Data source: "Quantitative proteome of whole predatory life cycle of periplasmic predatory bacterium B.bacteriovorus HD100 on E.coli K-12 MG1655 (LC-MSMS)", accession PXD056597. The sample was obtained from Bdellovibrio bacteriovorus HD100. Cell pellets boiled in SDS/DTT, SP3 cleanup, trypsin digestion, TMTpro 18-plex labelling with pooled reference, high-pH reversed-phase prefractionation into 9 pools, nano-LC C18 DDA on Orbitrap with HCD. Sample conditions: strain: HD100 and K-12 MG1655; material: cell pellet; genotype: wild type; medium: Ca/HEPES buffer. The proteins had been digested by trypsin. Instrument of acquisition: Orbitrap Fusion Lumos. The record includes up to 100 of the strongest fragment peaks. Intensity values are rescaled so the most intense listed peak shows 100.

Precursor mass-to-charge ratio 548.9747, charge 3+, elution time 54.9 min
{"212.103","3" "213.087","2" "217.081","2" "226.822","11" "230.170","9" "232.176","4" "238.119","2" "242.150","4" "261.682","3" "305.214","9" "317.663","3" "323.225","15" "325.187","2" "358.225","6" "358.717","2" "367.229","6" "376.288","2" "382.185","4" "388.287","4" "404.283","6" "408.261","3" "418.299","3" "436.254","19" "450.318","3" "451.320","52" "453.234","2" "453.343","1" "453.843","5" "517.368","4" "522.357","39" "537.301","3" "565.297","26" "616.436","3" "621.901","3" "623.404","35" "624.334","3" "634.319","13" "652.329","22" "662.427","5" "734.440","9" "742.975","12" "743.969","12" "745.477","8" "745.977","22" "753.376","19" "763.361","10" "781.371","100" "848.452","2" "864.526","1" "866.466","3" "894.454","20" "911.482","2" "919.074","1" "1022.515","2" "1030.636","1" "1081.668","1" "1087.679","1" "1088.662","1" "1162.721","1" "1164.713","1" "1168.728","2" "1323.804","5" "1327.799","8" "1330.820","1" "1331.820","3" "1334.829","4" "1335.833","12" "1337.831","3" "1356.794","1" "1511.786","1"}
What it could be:
#1 [TMTpro]-MESELQTAK[TMTpro], 0.99
Modified residues: a TMTpro tag on the N-terminus and a TMTpro tag on K9; Chemical formula: C58[13C]14H123N13[15N]4O23S; Theoretical neutral mass: 1643.9050 Da; Error: -1.6 ppm; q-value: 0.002; Neutral mass: 1643.902 Da; Residues the ladder does not order: none
Annotated peaks:
y1: 451.320
y2: 522.357
y2++: 261.682
y3: 623.404
b1: 436.254
b2: 565.297
b3: 652.329
b4: 781.371
b5: 894.454
b6: 1022.515
y4-NH3: 734.440
y4-H2O++: 367.229
b3-H2O: 634.319
b4-H2O: 763.361
a1: 408.261
a2: 537.301
a3: 624.334
a4: 753.376
a5: 866.466
ES internal: 217.081
LQ internal: 242.150
tag ion: 305.214